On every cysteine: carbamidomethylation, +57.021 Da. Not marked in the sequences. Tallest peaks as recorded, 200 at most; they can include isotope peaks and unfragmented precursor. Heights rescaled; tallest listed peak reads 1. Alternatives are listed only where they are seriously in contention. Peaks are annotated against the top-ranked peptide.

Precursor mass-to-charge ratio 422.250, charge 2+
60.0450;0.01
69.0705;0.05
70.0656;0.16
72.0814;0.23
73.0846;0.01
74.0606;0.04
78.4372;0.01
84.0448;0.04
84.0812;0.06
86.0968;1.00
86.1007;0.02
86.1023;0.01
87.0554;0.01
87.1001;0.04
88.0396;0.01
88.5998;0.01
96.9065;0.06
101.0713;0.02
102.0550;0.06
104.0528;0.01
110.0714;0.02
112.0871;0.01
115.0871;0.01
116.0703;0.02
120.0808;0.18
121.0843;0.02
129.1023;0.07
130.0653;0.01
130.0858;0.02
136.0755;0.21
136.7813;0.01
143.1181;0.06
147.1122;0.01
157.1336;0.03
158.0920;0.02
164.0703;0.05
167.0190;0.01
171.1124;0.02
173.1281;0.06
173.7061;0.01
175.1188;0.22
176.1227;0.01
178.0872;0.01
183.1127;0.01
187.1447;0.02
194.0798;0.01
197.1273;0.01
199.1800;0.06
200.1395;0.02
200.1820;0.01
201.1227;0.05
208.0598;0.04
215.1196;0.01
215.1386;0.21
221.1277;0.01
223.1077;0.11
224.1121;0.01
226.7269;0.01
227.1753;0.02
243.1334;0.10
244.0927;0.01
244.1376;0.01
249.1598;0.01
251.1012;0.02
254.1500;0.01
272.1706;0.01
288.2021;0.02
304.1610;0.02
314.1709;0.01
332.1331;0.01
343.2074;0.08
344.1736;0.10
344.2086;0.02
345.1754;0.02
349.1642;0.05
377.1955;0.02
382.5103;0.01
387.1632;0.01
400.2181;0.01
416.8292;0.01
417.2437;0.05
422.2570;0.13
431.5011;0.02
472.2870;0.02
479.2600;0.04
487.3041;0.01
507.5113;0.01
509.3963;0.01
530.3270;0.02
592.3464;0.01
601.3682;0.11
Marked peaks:
* 175.12 = y1
* 304.16 = y2
* 417.24 = y3
* 530.33 = y4
* 601.37 = y5
* 243.13 = b2
* 314.17 = b3
* 158.09 = y1-17
* 400.22 = y3-17
* 102.06 = a1
* 215.14 = a2
* 199.18 = int. LL-28
* 227.18 = int. LL
* 84.04 = Imm-E-18
* 86.10 = Imm-L/I
* 112.09 = Imm-R-17
* 176.12 = y1 13C
* 200.18 = int. LL-28 13C
* 244.14 = b2 13C
Possible peptides:
1) EIALLER (confidence 0.45)
2) ELALLER (confidence 0.45)
The I/L forms fit the peaks equally well.
Precursor neutral mass: 842.485 Da

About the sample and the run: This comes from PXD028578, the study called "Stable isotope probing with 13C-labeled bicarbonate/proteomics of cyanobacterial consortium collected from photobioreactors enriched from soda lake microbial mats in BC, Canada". The material is from Phormidium sp. OSCR. Sample details: material: cell pellet; treatment: 13C-bicarbonate (2% 13C); setting: stirred photobioreactor, 16:8 h light:dark. The proteins were cleaved with trypsin. Fragmentation was carried out by HCD, with Q Exactive as the instrument.